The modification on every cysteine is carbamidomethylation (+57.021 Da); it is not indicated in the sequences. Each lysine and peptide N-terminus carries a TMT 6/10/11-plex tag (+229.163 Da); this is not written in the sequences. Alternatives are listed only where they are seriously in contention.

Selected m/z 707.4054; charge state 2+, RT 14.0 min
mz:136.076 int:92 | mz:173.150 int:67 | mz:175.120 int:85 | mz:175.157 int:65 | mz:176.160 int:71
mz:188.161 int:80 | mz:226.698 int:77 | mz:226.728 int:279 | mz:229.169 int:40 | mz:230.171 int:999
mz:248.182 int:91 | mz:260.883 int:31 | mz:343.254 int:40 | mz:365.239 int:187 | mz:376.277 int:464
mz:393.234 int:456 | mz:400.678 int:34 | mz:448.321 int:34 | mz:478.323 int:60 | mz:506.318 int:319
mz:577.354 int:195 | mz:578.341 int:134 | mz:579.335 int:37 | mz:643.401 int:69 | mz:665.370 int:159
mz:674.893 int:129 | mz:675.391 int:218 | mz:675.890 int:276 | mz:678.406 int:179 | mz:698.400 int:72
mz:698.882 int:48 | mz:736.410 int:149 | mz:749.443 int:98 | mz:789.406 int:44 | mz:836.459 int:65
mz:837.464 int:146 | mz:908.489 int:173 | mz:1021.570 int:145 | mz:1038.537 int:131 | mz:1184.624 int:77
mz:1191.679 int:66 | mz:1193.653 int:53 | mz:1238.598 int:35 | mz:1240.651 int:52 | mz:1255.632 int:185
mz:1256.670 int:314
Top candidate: YLATASSDK, 90%
PTMs: only the fixed ones
Formula: C57[13C]8H106N12[15N]2O20
Theoretical neutral mass: 1412.7917 Da
Precursor mass error: +3.2 ppm
Share of listed intensity explained: 63%
Backbone bonds with an ion: 7 of 8
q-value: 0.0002
Peak annotations:
m/z 376.277: y1
m/z 578.341: y3
m/z 665.370: y4
m/z 736.410: y5
m/z 837.464: y6
m/z 908.489: y7
m/z 1021.570: y8
m/z 393.234: b1
m/z 506.318: b2
m/z 577.354: b3
m/z 678.406: b4
m/z 749.443: b5
m/z 836.459: b6
m/z 1038.537: b8
m/z 365.239: a1
m/z 478.323: a2
m/z 698.400: prec-H2O^2
m/z 698.882: prec-NH3^2
m/z 136.076: immonium Y
m/z 230.171: tag ion
m/z 579.335: y3 iso1

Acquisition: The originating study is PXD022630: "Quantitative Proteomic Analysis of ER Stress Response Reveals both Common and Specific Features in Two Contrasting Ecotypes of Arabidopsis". Material from Arabidopsis thaliana was analysed. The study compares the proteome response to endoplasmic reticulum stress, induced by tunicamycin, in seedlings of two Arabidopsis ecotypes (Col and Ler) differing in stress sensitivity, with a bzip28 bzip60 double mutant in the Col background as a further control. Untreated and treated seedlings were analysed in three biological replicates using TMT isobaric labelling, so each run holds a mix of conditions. The sample: material: whole seedlings. The sample was digested using trypsin. Fragmentation by HCD; spectra measured on Q Exactive.